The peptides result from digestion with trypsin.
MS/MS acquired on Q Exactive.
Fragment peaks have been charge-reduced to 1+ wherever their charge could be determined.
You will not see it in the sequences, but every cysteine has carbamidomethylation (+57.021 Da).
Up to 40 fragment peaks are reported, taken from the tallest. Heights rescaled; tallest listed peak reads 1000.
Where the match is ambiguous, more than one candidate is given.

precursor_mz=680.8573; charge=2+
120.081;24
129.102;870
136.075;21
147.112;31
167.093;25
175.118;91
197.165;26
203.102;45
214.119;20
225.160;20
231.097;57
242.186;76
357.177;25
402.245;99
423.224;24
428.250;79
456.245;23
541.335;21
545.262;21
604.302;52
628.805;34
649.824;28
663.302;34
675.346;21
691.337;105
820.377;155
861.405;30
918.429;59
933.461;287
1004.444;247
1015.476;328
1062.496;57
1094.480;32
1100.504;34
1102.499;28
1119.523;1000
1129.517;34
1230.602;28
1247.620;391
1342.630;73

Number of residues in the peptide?
A total of 12 residues.

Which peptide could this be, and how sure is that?
LKGELESSDQVR - 0.99

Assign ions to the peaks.
1119.523,y10
1247.620,y11
933.461,y8
820.377,y7
691.337,y6
402.245,y3
175.118,y1
428.250,b4
242.186,b2
1062.496,y9
604.302,y5
1102.499,y10-NH3
1230.602,y11-NH3
541.335,b5
225.160,b2-NH3

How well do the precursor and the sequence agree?
The error is +0.5 ppm relative to the theoretical m/z of 680.8570.

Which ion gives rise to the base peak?
The annotation at m/z 1119.523 is y10, which stands for the last 10 residues (GELESSDQVR), charge 1+.

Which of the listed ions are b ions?
b2, b4 and b5.